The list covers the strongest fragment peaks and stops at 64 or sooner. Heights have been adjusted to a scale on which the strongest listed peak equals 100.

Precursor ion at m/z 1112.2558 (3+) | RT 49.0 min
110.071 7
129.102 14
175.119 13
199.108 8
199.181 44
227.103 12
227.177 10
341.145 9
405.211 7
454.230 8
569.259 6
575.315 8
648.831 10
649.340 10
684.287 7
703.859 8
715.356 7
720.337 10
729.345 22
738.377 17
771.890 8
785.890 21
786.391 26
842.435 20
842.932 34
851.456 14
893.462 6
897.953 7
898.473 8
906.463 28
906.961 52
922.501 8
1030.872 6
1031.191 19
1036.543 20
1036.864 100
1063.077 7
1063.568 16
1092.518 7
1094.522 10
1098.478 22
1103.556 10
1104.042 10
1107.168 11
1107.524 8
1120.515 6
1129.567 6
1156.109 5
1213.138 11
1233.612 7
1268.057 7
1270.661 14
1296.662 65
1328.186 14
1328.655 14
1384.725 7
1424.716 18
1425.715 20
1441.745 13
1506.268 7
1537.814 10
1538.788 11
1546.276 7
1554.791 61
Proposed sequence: LIPENLDDLWHLSHIIQ[+0.9840]PYNAIYAVTER 85% or something unlisted 15%
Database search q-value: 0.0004
From protein: Protein pelota homolog (pelA, Q6M133)
Residues: 15-42
Species: Methanococcus maripaludis
Residues the ladder does not order: L9-W10, H11-H14, P18-Y19, A24-V25, T26-E27
Fragment assignments:
y1: 175.119
y3: 405.211
y5: 575.315
y6: 738.377
y7: 851.456
y8: 922.501
y9: 1036.543
y11: 1296.662
y11^2: 648.831
y12: 1425.715
y13: 1538.788
y18^2: 1063.568
y20^2: 1213.138
y21^2: 1270.661
y22^2: 1328.186
y23^2: 1384.725
y24^2: 1441.745
y25^2: 1506.268
y26^2: 1554.791
b2: 227.177
b14^2: 842.435
y26-NH3^2: 1546.276
b11-H2O: 1328.655
b21-H2O^2: 1233.612
a2: 199.181
int PE-CO: 199.108
int PE: 227.103
int PEN: 341.145
int IPEN: 454.230
int PENLD: 569.259
int PENLDD: 684.287
imm(H): 110.071
b14^2 13C: 842.932

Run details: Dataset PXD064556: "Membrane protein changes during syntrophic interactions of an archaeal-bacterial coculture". Organisms in this study: Nitratidesulfovibrio vulgaris str. Hildenborough and Methanococcus maripaludis S2. Experimental condition: treatment: monoculture; material: whole cells; medium: CCMA medium, anaerobic, 37 °C; time: stationary phase. Proteins were cut into peptides with trypsin. The peptide ions were fragmented by HCD; the mass spectrometer was Orbitrap Exploris 480.